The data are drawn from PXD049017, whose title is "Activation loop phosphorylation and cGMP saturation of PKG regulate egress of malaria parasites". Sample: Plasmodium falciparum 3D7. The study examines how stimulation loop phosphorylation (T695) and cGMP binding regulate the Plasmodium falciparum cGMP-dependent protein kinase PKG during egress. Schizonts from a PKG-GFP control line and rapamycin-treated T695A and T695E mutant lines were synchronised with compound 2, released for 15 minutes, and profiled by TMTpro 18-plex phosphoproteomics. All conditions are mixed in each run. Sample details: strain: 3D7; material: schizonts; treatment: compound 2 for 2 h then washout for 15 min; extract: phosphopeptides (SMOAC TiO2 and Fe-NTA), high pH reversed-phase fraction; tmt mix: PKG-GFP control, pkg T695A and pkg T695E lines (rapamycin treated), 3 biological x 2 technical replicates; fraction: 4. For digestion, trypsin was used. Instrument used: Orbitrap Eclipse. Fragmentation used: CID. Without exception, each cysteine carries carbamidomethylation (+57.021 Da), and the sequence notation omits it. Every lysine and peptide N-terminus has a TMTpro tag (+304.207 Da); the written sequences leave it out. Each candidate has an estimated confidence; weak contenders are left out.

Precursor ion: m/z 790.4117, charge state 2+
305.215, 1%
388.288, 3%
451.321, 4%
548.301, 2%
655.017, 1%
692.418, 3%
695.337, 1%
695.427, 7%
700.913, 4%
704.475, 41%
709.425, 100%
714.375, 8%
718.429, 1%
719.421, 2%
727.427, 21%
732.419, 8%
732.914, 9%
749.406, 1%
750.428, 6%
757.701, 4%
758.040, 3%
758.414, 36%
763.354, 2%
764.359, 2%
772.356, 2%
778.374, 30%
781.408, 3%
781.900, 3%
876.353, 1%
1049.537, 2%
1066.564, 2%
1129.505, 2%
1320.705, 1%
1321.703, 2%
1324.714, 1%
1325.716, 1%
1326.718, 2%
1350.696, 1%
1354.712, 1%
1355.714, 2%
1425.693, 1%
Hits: {"NEM(ox)T(ph)PRK": 0.95}
PTMs: oxidation on M3 and phosphorylation on T4
Elemental formula: C51[13C]14H113N14[15N]4O22PS
Monoisotopic mass: 1578.8086 Da
Bond coverage: 4 of 6
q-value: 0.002
Taxon: Plasmodium falciparum
Stretches of unproven order: N1-E2, P5-R6
Peak labels:
305.215, 1% <cleaved tag>
388.288, 3% <none>
451.321, 4% <y1>
548.301, 2% <b2>
655.017, 1% <none>
692.418, 3% <none>
695.337, 1% <b3>
695.427, 7% <none>
700.913, 4% <none>
704.475, 41% <y3>
709.425, 100% <none>
714.375, 8% <none>
718.429, 1% <none>
719.421, 2% <none>
727.427, 21% <none>
732.419, 8% <none>
732.914, 9% <none>
749.406, 1% <none>
750.428, 6% <none>
757.701, 4% <none>
758.040, 3% <none>
758.414, 36% <precursor-64^2+>
763.354, 2% <none>
764.359, 2% <none>
772.356, 2% <none>
778.374, 30% <b4-98>
781.408, 3% <precursor-18^2+>
781.900, 3% <precursor-17^2+>
876.353, 1% <b4>
1049.537, 2% <none>
1066.564, 2% <none>
1129.505, 2% <b6>
1320.705, 1% <none>
1321.703, 2% <none>
1324.714, 1% <none>
1325.716, 1% <none>
1326.718, 2% <none>
1350.696, 1% <none>
1354.712, 1% <none>
1355.714, 2% <none>
1425.693, 1% <none>